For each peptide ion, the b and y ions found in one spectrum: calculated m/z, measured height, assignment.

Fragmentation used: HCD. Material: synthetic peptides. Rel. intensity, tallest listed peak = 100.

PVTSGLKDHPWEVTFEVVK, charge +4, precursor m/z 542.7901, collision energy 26
BEGIN PEAKS
147.113 <35> "y1",
173.128 <13> "y3(2+)",
197.128 <38> "b2",
246.181 <12> "y2",
298.176 <12> "b3",
345.250 <7> "y3",
361.708 <11> "y6(2+)",
385.208 <4> "b4",
406.880 <24> "b11(3+)",
449.895 <56> "b12(3+)",
468.251 <70> "b9(2+)",
474.292 <12> "y4",
482.917 <13> "b13(3+)",
516.600 <6> "b14(3+)",
568.803 <6> "y9(2+)",
609.817 <18> "b11(2+)",
617.329 <100> "y10(2+)",
621.361 <32> "y5",
658.011 <30> "y17(3+)",
674.338 <47> "b12(2+)",
691.033 <24> "y18(3+)",
722.408 <45> "y6",
723.872 <22> "b13(2+)",
821.477 <23> "y7",
912.452 <10> "b16(2+)",
950.519 <29> "y8"
END PEAKS

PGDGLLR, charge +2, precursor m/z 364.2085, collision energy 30
BEGIN PEAKS
155.081 <8> "b2",
175.119 <13> "y1",
270.108 <5> "b3",
288.203 <3> "y2",
327.130 <2> "b4",
401.287 <2> "y3",
440.214 <1> "b5",
458.309 <40> "y4",
573.336 <22> "y5",
630.357 <100> "y6"
END PEAKS

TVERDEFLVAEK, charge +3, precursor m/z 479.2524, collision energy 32
BEGIN PEAKS
147.113 <48> "y1",
201.123 <42> "b2",
276.155 <16> "y2",
347.193 <24> "y3",
446.261 <30> "y4",
559.345 <14> "y5",
618.317 <100> "y10(2+)",
667.851 <12> "y11(2+)",
730.337 <26> "b6",
990.489 <9> "b8"
END PEAKS